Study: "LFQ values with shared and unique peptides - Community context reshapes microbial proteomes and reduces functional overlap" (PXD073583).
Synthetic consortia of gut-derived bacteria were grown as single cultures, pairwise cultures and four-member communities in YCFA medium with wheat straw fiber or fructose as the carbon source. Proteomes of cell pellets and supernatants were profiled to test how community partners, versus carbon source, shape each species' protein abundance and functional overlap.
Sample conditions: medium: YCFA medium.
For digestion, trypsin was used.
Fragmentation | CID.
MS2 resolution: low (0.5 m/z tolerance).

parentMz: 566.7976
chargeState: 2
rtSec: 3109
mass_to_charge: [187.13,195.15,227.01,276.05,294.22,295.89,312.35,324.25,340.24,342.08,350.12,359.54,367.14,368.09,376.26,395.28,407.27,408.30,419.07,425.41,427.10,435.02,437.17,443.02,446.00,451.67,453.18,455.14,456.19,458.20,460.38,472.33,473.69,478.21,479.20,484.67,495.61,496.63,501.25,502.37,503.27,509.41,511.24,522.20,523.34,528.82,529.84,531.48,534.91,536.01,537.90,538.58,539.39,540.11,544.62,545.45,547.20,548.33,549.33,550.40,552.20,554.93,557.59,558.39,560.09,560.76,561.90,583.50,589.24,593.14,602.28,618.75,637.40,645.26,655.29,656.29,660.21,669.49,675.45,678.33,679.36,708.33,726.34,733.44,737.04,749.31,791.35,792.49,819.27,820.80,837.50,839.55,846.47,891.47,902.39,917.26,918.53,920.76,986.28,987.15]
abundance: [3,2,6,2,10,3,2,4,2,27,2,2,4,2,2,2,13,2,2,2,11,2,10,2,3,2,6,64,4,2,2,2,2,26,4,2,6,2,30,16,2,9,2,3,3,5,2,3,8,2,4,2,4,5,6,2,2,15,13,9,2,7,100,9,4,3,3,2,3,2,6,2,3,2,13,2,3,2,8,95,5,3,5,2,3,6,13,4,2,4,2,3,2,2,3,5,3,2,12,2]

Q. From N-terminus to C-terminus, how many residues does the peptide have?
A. 10 residues.

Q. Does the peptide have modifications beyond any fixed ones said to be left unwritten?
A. Yes; oxidation on M9.

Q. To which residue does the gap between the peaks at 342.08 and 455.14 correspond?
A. The residue matching the gap of 113.06 is leucine or isoleucine (L/I), residue mass 113.08.

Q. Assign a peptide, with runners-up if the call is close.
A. DPEIISAIM[Oxidation]K
Match confidence: 99%

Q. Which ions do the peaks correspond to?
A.
276.05 y2-H2O
294.22 y2
342.08 b3
407.27 y3
408.30 y3 iso1
427.10 a4
437.17 b4-H2O
455.14 b4
456.19 b4 iso1
478.21 y4
479.20 y4 iso1
509.41 y9++
557.59 prec-H2O++
655.29 b6
656.29 b6 iso1
678.33 y6
679.36 y6 iso1
708.33 b7-H2O
726.34 b7
791.35 y7
792.49 y7 iso1
902.39 y8-H2O

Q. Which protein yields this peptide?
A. Endoglucanase (SAMN02745229_01123, A0A1M5WR76, Butyrivibrio fibrisolvens), residues 387 to 396.

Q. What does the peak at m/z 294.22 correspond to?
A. The ion y2 accounts for m/z 294.22: the last 2 residues (MK), charge 1+.

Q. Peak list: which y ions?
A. y2, y3, y4, y6, y7 and y9.

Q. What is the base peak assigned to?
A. m/z 557.59 corresponds to prec-H2O++, i.e. the whole peptide after loss of water.